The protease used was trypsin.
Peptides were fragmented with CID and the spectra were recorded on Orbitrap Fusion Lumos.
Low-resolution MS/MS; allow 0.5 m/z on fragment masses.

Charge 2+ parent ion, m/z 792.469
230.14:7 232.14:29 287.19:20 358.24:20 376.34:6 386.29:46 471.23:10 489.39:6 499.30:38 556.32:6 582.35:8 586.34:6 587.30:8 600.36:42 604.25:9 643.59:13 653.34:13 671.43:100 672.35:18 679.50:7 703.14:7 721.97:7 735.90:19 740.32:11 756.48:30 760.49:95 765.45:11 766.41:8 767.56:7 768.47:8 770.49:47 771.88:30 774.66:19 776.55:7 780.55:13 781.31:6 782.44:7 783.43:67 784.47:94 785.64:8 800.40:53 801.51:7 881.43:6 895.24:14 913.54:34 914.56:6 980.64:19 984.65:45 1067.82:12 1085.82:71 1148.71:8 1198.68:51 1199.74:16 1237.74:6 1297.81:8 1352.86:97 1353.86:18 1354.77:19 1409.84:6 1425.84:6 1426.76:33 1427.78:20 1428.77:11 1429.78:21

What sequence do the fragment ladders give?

Precursor m/z = 792.469, charge = 2+, neutral mass = 1582.923 Da.

The y ions, taken from the C-terminus, build up from water plus a proton (19.018):
y2 232.14: +213.12 = a gap (could be G + R, or N + V, in either order)
y(n) 604.25: +372.11 = a mass that would fit W + W
y(n) 800.40: +196.15 = a gap (could be P + V, in either order)
y(n) 913.54: +113.14 = L/I
y(n) 984.65: +71.11 = A
y(n) 1198.68: +214.03 = a gap (could be D + V, or L/I + T, in either order)
y(n) 1297.81: +99.13 = V
The last y ion falls 286.12 short of MH+, which corresponds to G with the terminal +229.16

b-ion series, N-terminus onward, starting at 1.007 (a proton):
b1 287.19: +286.18 = G with the terminal +229.16
b2 386.29: +99.10 = V
b3 499.30: +113.01 = L/I
b4 600.36: +101.06 = T
b5 671.43: +71.07 = A
b6 784.47: +113.04 = L/I
b7 881.43: +96.96 = P
b8 980.64: +99.21 = V
b9 1067.82: +87.18 = S
b11 1237.74: +169.92 = a gap (could be A + V, or G + L/I, in either order)
b12 1352.86: +115.12 = D
b13 1409.84: +56.98 = G
The last b ion falls 156.08 short of MH+ minus water, which corresponds to R

Partial sequence: (tmt)-GVLTALPVS{169.92}DGR. L stands for leucine or isoleucine, which have the same mass.

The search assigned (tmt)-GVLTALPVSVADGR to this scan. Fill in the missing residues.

The gap of 169.92 is VA, calculated 170.106.
Its calculated mass is 1582.925 Da, and the precursor gives 1582.923.

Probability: 0.99
Interpreted peaks: 232.14: y2 | 287.19: b1 | 358.24: a2 | 386.29: b2 | 471.23: a3 | 499.30: b3 | 582.35: b4-H2O | 586.34: y6-H2O | 587.30: y6-NH3 | 600.36: b4 | 604.25: y6 | 653.34: b5-H2O | 671.43: b5 | 672.35: b5 iso1 | 756.48: a6 | 782.44: y8-H2O | 783.43: precursor-H2O(2+) | 784.47: b6 | 785.64: b6 iso1 | 800.40: y8 | 801.51: y8 iso1 | 881.43: b7 | 913.54: y9 | 914.56: y9 iso1 | 980.64: b8 | 984.65: y10 | 1067.82: b9 | 1148.71: b10-H2O | 1198.68: y12 | 1199.74: y12 iso1 | 1237.74: b11 | 1297.81: y13 | 1352.86: b12 | 1353.86: b12 iso1 | 1409.84: b13